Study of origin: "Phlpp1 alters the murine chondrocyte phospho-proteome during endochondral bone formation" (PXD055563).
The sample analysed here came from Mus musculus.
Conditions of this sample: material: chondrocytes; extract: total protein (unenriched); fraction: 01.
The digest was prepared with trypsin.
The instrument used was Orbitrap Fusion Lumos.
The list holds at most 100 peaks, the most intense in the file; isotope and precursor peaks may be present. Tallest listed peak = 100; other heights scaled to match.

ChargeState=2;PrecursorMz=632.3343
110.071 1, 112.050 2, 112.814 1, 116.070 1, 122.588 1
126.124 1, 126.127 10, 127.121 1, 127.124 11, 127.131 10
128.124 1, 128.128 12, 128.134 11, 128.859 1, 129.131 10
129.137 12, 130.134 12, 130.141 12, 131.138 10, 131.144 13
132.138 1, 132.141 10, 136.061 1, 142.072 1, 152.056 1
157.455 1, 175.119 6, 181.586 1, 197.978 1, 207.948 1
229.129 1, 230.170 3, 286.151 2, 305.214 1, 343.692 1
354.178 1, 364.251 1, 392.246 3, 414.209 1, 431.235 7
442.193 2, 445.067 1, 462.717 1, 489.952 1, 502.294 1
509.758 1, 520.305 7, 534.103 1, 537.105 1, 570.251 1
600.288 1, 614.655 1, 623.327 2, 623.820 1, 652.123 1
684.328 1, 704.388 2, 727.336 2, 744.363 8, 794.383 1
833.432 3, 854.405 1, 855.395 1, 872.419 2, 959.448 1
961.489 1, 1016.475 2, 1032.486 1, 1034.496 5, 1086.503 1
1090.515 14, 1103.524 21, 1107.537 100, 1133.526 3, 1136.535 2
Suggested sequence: (+304.21)-SQPSEQGAR
Estimated confidence: almost certain
Runners-up: none in contention
PTMs: a TMTpro tag on the N-terminus; Theoretical neutral mass: 1262.6540 Da; Precursor mass error: +0.1 ppm; Explained intensity: 52%; Cleavages seen: 6 of 8; Source protein: Leucine zipper protein 1 (Luzp1, Q8R4U7); Position in protein: 962-970; Neutral mass: 1262.654 Da
Peak assignments:
126.12: tag reporter
126.13: tag reporter
127.12: tag reporter
127.12: tag reporter
127.13: tag reporter
128.12: tag reporter
128.13: tag reporter
128.13: tag reporter
129.13: tag reporter
129.14: tag reporter
130.13: tag reporter
130.14: tag reporter
131.14: tag reporter
131.14: tag reporter
132.14: tag reporter
132.14: tag reporter
175.12: y1
229.13: y2-NH3
286.15: y3-NH3
305.21: whole tag
364.25: a1
392.25: b1
414.21: y4-NH3
431.24: y4
442.19: int(QPSE)
502.29: b2-H2O
520.31: b2
570.25: int(PSEQGA)
623.33: prec-H2O++
623.82: prec-NH3++
704.39: b4
727.34: y7-NH3
744.36: y7
833.43: b5
854.41: y8-H2O
855.40: y8-NH3
872.42: y8
961.49: b6